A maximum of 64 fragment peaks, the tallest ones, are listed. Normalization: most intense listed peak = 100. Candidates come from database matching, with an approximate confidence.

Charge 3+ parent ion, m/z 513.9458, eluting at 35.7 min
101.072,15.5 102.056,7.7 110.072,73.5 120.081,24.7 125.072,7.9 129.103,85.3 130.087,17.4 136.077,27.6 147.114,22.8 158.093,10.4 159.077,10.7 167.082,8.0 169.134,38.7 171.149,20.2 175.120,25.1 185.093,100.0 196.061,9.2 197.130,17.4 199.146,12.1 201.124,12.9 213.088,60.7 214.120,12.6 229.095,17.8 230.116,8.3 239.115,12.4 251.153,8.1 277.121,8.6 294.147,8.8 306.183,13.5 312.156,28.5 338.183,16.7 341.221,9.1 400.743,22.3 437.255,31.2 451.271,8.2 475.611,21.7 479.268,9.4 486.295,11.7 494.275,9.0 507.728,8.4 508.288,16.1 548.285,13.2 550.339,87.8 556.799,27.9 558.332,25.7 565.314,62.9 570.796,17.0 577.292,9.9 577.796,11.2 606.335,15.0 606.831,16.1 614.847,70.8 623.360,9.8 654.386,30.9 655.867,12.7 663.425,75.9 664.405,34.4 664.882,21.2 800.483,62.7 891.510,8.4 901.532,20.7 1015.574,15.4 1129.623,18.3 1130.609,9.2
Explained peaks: 175.12 [y1], 338.18 [y2], 437.26 [y3], 550.34 [y4], 663.43 [y5], 800.48 [y6], 400.74 [y6^2], 901.53 [y7], 451.27 [y7^2], 1015.57 [y8], 508.29 [y8^2], 1129.62 [y9], 565.31 [y9^2], 614.85 [y10^2], 475.61 [y12^3], 213.09 [b2], 312.16 [b3], 158.09 [y1-NH3], 556.80 [y9-NH3^2], 606.34 [y10-NH3^2], 655.87 [y11-NH3^2], 294.15 [b3-H2O], 185.09 [a2], 169.13 [int. PV-CO], 171.15 [int. VV-CO], 197.13 [int. PV], 199.15 [int. VV], 214.12 [int. VN], 229.10 [int. NN], 239.12 [int. TH], 251.15 [int. HI], 110.07 [imm(H)], 136.08 [imm(Y)], 606.83 [y10-NH3^2+i]
Peptide matches:
1) DPVVNNTHIIVYR, 0.99
Elemental formula: C69H110N20O20 | Error: -3.2 ppm | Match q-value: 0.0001 | Protein: Inorganic phosphate transporter PHO86 (PHO86, P46956) | Residues: 176-188 | Precursor neutral mass: 1538.816 Da | Residues whose order the peaks leave open: none

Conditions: Sampled organism(s): Saccharomyces cerevisiae. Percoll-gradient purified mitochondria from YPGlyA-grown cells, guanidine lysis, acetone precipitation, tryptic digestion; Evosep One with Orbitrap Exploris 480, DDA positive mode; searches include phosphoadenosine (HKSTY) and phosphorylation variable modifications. Sample conditions: material: mitochondria; method: Orbitrap Exploris 480, DDA positive mode. The peptides result from digestion with trypsin.